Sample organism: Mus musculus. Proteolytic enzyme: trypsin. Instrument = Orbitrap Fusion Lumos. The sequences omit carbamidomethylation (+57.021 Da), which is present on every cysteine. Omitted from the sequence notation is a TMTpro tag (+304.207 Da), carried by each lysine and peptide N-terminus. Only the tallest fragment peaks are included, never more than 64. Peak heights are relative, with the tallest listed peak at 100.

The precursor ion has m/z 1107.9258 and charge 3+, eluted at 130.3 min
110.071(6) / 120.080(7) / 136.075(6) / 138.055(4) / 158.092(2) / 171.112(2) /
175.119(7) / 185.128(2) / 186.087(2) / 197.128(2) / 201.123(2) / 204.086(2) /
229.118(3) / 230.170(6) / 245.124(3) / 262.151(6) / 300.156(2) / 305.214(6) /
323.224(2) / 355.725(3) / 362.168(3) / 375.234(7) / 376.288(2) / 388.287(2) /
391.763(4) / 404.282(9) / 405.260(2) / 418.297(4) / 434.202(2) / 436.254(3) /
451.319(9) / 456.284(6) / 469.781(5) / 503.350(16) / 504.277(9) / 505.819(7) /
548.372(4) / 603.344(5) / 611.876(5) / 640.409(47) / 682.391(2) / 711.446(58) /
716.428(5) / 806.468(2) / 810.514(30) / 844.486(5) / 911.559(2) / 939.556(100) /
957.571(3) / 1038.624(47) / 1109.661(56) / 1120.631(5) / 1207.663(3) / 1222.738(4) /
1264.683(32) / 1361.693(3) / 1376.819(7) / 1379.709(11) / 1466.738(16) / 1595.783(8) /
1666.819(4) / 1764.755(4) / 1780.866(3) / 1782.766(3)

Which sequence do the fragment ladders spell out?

The precursor at m/z 1107.9258 with charge 3+ has a neutral mass of 3320.756 Da.

y ions: C-terminus first, starting mass water plus a proton (19.018):
y1 175.119: +156.101 = R
y2 262.151: +87.032 = S
y3 375.234: +113.083 = L/I
y4 504.277: +129.043 = E
y5 603.344: +99.067 = V
y6 716.428: +113.084 = L/I
y7 844.486: +128.058 = Q
y8 957.571: +113.085 = L/I
y9 1120.631: +163.060 = Y
y10 1207.663: +87.032 = S
y11 1264.683: +57.020 = G
y12 1379.709: +115.026 = possibly D
y13 1466.738: +87.029 = S
y14 1595.783: +129.045 = E
y15 1666.819: +71.036 = A
y16 1780.866: +114.047 = N
Beyond the last y ion, up to the whole peptide (MH+): 1540.90 = a gap that this step does not resolve

From the N-terminus, the b series, with one proton (1.007) as its origin:
b1 404.282: +403.275 = V with the terminal +304.21
b2 503.350: +99.068 = V
b3 640.409: +137.059 = H
b4 711.446: +71.037 = A
b5 810.514: +99.068 = V
b6 939.556: +129.042 = E
b7 1038.624: +99.068 = V
b8 1109.661: +71.037 = A
b9 1222.738: +113.077 = L/I

The complement of y 1780.866 lies 319.17 from b 1222.738: perhaps R + Y (order unknown)

Together the steps give VVHAVEVAL<319.17>NAES<115.026>GSYLQLVELSR, with each open stretch written as its mass. Read L as L or I.

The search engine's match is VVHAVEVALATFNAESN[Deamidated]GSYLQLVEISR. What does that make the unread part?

ATF weighs 319.153, for the gap of 319.17.
N[Deamidated] weighs 115.027, for the gap of 115.026.
Its calculated mass is 3320.758 Da, and the precursor gives 3320.756.

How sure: 0.99
Identified fragments: b6+ at 939.556; b4+ at 711.446; b8+ at 1109.661; b3+ at 640.409; b7+ at 1038.624; y11+ at 1264.683; b5+ at 810.514; y13+ at 1466.738; b2+ at 503.350; y12+ at 1379.709; b1+ at 404.282; y4+ at 504.277; y14+ at 1595.783; immonium F at 120.080; b11-H2O+ at 1376.819; y3+ at 375.234; y1+ at 175.119; whole tag at 305.214; immonium Y at 136.075; y2+ at 262.151; immonium H at 110.071; b9++ at 611.876; y6+ at 716.428; y5+ at 603.344; y9+ at 1120.631; y7+ at 844.486; y15+ at 1666.819; b9+ at 1222.738; y8+ at 957.571; VE internal at 229.118; y12-H2O+ at 1361.693; y10+ at 1207.663; y16+ at 1780.866; y2-NH3+ at 245.124; AVE internal at 300.156; y1-NH3+ at 158.092; AV internal at 171.112; NA internal at 186.087; AL internal at 185.128; ATFN internal at 434.202; a6+ at 911.559; IS internal at 201.123; a1+ at 376.288